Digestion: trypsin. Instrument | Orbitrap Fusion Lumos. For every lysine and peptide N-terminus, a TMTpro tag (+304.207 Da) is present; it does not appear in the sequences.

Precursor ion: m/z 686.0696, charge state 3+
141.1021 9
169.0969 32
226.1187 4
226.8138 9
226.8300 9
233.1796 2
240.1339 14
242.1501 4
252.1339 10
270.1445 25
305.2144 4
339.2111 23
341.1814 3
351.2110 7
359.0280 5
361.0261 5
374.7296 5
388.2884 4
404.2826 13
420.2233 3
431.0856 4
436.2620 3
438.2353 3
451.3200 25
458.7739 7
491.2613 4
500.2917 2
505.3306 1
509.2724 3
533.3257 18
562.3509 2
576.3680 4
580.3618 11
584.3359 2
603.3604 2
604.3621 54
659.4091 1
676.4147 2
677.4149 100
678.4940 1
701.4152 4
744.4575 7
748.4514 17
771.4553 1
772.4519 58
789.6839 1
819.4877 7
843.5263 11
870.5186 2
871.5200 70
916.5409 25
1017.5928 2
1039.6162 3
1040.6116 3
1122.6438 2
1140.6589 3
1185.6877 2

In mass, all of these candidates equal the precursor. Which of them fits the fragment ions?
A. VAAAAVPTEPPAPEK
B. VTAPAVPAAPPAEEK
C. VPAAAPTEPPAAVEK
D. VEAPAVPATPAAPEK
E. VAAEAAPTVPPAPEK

D, which is VEAPAVPATPAAPEK. Matched b and y ion counts: 7 for A, 7 for B, 3 for C, 19 for D and 7 for E.

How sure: secure, 99%
Annotation: int. AP-CO (141.1021), int. AP (169.0969), int. APA (240.1339), int. PAT-H2O (252.1339), int. PAT (270.1445), tag ion (305.2144), y3++ (339.2111), int. ATPA (341.1814), y4++ (374.7296), b1 (404.2826), int. PATPA (438.2353), y1 (451.3200), y6++ (458.7739), y7-H2O++ (500.2917), a2 (505.3306), int. PATPAA (509.2724), b2 (533.3257), y2-H2O (562.3509), a3 (576.3680), y2 (580.3618), y9-H2O++ (584.3359), b3 (604.3621), y3-H2O (659.4091), y3 (677.4149), b4 (701.4152), a5 (744.4575), y4 (748.4514), b5 (772.4519), y5 (819.4877), a6 (843.5263), b6 (871.5200), y6 (916.5409), y7 (1017.5928), b8 (1039.6162), b8 M+1 (1040.6116), b9-H2O (1122.6438), b9 (1140.6589), y9 (1185.6877)